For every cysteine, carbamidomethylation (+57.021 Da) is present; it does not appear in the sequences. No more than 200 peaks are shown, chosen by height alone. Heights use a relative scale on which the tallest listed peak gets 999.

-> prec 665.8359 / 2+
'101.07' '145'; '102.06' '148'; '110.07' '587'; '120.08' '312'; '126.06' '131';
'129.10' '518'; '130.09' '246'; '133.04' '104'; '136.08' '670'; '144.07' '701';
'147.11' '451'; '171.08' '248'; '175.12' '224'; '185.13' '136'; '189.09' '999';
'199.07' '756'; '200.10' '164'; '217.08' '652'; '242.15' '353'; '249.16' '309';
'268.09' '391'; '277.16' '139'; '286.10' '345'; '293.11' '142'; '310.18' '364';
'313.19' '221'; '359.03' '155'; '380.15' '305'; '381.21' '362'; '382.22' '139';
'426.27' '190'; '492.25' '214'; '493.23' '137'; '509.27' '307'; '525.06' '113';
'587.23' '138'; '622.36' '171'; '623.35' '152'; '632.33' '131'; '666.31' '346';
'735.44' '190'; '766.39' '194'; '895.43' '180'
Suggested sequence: DTSEYIIQAYK (99%)
Elemental formula: C60H91N13O21
Share of listed intensity explained: 67%
Cleavages seen: 7 of 10
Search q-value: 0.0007
Measured neutral mass: 1329.657 Da
Annotation: 101.07 = Q immonium, 102.06 = E immonium, 129.10 = y1-H2O, 130.09 = y1-NH3, 136.08 = Y immonium, 147.11 = y1, 189.09 = a2, 199.07 = b2-H2O, 200.10 = int(QA), 217.08 = b2, 242.15 = int(IQ), 249.16 = int(YI-CO), 277.16 = int(YI), 286.10 = b3-H2O, 293.11 = int(EY), 310.18 = y2, 313.19 = int(IQA), 380.15 = int(SEY), 381.21 = y3, 382.22 = y3 13C, 426.27 = int(IIQA), 492.25 = y4-NH3, 493.23 = int(SEYI), 509.27 = y4, 622.36 = y5, 735.44 = y6

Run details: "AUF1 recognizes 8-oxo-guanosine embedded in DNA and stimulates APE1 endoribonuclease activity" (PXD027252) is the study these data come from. Sample from Homo sapiens. The peptides come from proteins digested with trypsin. The instrument in this experiment was Q Exactive; ions were fragmented by HCD.